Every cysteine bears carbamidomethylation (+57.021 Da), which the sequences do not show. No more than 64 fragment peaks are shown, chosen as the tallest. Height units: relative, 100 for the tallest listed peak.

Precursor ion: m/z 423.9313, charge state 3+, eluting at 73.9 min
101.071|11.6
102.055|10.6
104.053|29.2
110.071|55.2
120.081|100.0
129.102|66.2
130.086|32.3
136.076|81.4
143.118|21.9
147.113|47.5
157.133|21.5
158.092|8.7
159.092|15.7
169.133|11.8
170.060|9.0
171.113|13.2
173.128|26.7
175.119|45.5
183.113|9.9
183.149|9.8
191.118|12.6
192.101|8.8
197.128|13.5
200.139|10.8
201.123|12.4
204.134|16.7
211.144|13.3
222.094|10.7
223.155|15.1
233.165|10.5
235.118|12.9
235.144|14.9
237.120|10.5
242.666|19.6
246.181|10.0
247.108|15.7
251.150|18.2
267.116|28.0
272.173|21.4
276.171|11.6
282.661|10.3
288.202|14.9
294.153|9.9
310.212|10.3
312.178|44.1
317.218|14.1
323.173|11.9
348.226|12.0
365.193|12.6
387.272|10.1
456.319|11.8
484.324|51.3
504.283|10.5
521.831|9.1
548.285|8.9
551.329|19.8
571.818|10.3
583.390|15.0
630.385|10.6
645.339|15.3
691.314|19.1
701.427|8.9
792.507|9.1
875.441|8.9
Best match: AGVHIKLPHLGK
Reliability: 99%
Alternatives: none close
Mods: none; Error: +0.3 ppm; Backbone bonds with an ion: 7 of 11; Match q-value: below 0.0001; Protein match: Creatine kinase B-type (Ckb, Q04447); Location: 293-304; Species: Mus musculus; Measured neutral mass: 1268.772 Da
Matched peaks:
ion	m/z
a2	101.071
imm(H)	110.071
y1-H2O	129.102
y1-NH3	130.086
y1	147.113
a3	200.139
y2	204.134
y5 2+	276.171
y3	317.218
b4	365.193
y9 2+	521.831
y5	551.329
y7	792.507

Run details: Species of origin: Mus musculus. Sample details: genotype: wild type. enzyme=trypsin. Which instrument and fragmentation? Q Exactive Plus and HCD.